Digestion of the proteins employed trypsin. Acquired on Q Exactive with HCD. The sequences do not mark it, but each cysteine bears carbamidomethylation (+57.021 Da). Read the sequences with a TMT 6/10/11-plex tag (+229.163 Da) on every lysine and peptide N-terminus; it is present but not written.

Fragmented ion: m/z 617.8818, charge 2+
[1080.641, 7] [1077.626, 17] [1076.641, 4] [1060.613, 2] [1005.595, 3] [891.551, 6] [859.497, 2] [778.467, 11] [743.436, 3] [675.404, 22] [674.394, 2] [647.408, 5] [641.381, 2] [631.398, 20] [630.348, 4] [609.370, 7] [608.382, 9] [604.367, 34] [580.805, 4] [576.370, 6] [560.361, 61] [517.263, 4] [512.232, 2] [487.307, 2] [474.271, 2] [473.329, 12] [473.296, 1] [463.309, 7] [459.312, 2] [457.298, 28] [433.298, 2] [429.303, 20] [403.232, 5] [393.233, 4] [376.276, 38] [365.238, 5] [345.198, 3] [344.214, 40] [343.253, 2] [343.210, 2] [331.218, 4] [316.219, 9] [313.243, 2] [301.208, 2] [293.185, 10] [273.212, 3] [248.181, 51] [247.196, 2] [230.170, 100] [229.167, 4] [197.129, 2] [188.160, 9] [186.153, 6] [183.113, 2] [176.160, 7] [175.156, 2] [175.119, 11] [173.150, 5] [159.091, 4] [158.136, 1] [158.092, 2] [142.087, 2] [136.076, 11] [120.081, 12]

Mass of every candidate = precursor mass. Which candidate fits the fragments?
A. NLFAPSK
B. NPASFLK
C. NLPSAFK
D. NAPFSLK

A

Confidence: 99%
Fragment matches: 120.081 (imm F), 230.170 (whole tag), 316.219 (a1), 344.214 (b1), 376.276 (y1), 429.303 (a2), 457.298 (b2), 463.309 (y2), 560.361 (y3), 576.370 (a3), 604.367 (b3), 609.370 (prec-NH3²⁺), 631.398 (y4), 647.408 (a4), 675.404 (b4), 778.467 (y5), 891.551 (y6)